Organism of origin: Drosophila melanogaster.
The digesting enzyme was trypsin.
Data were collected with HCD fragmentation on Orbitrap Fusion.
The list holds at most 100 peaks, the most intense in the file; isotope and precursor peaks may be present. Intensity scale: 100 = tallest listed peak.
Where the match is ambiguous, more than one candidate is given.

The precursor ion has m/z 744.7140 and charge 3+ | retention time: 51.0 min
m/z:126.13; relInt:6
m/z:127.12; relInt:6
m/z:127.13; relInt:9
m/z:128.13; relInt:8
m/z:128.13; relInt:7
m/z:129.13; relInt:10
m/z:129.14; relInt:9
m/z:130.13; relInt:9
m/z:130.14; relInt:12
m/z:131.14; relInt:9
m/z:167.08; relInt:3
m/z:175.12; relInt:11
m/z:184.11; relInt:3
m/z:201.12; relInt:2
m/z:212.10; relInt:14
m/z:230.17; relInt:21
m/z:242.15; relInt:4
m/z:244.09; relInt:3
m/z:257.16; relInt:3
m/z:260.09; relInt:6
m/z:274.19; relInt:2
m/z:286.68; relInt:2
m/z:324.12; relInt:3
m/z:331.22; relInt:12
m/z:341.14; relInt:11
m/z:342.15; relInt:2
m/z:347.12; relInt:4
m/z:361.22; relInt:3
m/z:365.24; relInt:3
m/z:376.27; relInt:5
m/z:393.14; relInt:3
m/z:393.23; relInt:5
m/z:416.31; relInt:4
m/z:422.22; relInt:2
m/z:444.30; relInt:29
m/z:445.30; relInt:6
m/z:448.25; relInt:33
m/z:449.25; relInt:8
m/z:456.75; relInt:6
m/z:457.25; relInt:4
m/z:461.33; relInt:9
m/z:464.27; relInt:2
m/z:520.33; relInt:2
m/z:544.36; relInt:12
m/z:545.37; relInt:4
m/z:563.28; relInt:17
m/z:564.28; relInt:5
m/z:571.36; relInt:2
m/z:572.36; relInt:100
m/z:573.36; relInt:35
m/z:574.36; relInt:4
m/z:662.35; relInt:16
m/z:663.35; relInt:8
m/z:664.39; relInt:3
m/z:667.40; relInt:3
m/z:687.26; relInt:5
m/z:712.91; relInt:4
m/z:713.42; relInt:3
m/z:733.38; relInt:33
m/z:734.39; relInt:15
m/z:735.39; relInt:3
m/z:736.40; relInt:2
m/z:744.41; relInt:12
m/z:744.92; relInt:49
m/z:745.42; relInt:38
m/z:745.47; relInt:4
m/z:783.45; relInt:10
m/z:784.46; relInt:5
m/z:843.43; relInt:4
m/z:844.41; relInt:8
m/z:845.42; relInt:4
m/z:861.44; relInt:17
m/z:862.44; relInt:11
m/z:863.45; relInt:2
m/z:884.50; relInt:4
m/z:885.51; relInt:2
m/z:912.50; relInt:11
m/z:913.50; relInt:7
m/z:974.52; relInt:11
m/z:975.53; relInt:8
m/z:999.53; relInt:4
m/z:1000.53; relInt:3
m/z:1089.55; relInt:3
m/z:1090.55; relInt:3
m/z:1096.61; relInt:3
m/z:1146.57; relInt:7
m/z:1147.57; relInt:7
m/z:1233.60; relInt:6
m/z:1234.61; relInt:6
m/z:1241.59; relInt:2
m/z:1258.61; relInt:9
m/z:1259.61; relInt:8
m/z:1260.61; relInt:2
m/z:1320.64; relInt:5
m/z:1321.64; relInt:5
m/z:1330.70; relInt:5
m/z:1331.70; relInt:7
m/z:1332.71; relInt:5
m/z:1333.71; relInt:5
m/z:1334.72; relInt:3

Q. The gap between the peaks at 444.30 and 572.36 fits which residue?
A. That is a gap of 128.06, so it matches glutamine (Q) (residue mass 128.06).

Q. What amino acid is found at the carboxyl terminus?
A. That is arginine (R).

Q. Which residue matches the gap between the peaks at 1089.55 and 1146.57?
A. The difference is 57.02, which corresponds to glycine (G), residue mass 57.02.

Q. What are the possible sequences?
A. (+229.16)-TLQPNESSGDLQAVDSSVR
Estimated confidence: near certain, 99%

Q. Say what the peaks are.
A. reporter (126.13), reporter (127.12), reporter (127.13), reporter (128.13), reporter (128.13), reporter (129.13), reporter (129.14), reporter (130.13), reporter (130.14), reporter (131.14), y1 (175.12), int. PN-CO (184.11), int. PN (212.10), intact tag (230.17), int. LQ (242.15), int. NE (244.09), y2-NH3 (257.16), int. SGD (260.09), y2 (274.19), b1 (331.22), int. PNE (341.14), int. PNE iso1 (342.15), int. SSGD (347.12), y3 (361.22), a2 (416.31), y8-H2O^2+ (422.22), b2 (444.30), b2 iso1 (445.30), y4 (448.25), y4 iso1 (449.25), a3 (544.36), a3 iso1 (545.37), y5 (563.28), y5 iso1 (564.28), b3 (572.36), b3 iso1 (573.36), b3 iso2 (574.36), y6 (662.35), y6 iso1 (663.35), y7 (733.38), y7 iso1 (734.39), y7 iso2 (735.39), b5 (783.45), b5 iso1 (784.46), y8-H2O (843.43), y8-NH3 (844.41), y8-NH3 iso1 (845.42), y8 (861.44), y8 iso1 (862.44), y8 iso2 (863.45), a6 (884.50), a6 iso1 (885.51), b6 (912.50), b6 iso1 (913.50), y9 (974.52), y9 iso1 (975.53), b7 (999.53), b7 iso1 (1000.53), y10 (1089.55), y10 iso1 (1090.55), y11 (1146.57), y11 iso1 (1147.57), y12 (1233.60), y12 iso1 (1234.61), b10-NH3 (1241.59), b10 (1258.61), b10 iso1 (1259.61), b10 iso2 (1260.61), y13 (1320.64), y13 iso1 (1321.64)